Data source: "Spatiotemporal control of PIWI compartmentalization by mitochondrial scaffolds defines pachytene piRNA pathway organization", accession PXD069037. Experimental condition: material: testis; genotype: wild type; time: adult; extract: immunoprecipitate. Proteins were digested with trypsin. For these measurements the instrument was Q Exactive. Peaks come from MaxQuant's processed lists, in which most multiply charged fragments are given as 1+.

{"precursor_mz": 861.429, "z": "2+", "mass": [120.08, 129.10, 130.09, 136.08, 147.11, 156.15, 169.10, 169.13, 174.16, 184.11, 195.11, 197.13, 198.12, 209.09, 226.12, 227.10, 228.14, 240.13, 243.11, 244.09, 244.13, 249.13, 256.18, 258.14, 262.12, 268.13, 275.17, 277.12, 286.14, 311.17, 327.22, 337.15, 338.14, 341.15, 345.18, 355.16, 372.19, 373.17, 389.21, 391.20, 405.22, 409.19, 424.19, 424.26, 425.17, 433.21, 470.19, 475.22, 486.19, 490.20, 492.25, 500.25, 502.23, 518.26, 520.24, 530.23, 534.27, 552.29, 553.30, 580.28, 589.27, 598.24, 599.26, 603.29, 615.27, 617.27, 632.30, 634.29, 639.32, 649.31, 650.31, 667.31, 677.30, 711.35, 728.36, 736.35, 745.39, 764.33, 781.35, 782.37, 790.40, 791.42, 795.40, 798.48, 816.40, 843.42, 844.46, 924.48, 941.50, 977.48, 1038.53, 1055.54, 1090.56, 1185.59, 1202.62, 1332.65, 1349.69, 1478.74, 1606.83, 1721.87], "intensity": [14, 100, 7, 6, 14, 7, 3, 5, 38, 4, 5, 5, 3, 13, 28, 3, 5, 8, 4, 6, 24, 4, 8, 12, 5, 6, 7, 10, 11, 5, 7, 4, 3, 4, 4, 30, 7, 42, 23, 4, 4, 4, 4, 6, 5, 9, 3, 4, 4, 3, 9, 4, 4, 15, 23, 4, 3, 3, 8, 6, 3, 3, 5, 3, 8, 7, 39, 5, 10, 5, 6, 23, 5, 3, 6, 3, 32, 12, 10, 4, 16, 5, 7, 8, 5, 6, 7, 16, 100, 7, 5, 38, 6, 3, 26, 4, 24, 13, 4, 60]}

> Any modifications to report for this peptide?
No, nothing to report.

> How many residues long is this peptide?
The peptide is 14 residues long.

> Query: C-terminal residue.
The residue is lysine (K).

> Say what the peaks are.
imm(F)	120.08
y1-H2O	129.10
y1-NH3	130.09
y1	147.11
internal PV-CO	169.13
internal PV	197.13
b2-H2O	226.12
b2-NH3	227.10
internal LN	228.14
internal NQ	243.11
internal NE	244.09
b2	244.13
internal EF-CO	249.13
y2-NH3	258.14
internal FN	262.12
y2	275.17
internal EF	277.12
internal NPV	311.17
a3	345.18
b3-H2O	355.16
y3-NH3	372.19
b3	373.17
y3	389.21
internal KEF	405.22
internal FFN	409.19
internal EFF	424.19
internal NPVL	424.26
internal NENQ	486.19
a4	492.25
y4-H2O	500.25
b4-H2O	502.23
y4	518.26
b4	520.24
internal PVLNE	553.30
y5-NH3	615.27
y5	632.30
a5	639.32
b5-H2O	649.31
b5	667.31
y6-NH3	728.36
y6	745.39
b6-NH3	764.33
b6	781.35
y13-NH3²⁺	795.40
y7	844.46
y8-NH3	924.48
y8	941.50
b8	977.48
y9-NH3	1038.53
y9	1055.54
b9	1090.56
y10-NH3	1185.59
y10	1202.62
y11-NH3	1332.65
y11	1349.69
y12	1478.74
y13	1606.83

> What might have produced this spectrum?
DKEFFNPVLNENQK (99%)

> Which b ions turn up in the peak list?
b2, b3, b4, b5, b6, b8 and b9.

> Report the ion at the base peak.
m/z 941.50 is y8: the last 8 residues (PVLNENQK), charge 1+.